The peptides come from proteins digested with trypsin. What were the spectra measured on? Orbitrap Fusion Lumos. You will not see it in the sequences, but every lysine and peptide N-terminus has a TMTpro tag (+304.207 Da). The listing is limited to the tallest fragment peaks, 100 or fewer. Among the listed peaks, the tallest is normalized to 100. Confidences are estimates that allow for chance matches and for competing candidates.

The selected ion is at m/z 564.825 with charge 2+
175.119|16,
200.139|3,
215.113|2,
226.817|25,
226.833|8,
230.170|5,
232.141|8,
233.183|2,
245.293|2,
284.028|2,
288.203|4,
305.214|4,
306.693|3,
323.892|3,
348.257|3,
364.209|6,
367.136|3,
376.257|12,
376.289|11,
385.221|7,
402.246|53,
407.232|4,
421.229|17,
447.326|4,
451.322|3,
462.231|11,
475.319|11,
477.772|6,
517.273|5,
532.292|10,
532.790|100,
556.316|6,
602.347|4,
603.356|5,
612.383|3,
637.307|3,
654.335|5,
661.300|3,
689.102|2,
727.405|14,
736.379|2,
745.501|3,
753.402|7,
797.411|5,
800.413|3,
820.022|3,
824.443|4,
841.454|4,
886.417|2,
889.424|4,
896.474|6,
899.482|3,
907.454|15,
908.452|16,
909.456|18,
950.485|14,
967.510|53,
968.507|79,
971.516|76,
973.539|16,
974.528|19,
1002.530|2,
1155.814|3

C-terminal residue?
Arginine [R].

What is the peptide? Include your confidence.
AVHDNLR (secure, 99%)

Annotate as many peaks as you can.
175.12 y1, 288.20 y2, 305.21 whole tag, 348.26 a1, 364.21 b4(2+), 367.14 internal-HDN, 376.26 b1, 385.22 y3-17, 402.25 y3, 421.23 b5(2+), 447.33 a2, 475.32 b2, 477.77 b6(2+), 517.27 y4, 556.32 p-17(2+), 612.38 b3, 637.31 y5-17, 654.34 y5, 727.41 b4, 736.38 y6-17, 753.40 y6, 841.45 b5

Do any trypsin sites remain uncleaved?
Count: 0.

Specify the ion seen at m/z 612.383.
The ion observed at m/z 612.383 is b3. It represents the first 3 residues (AVH), charge 1+.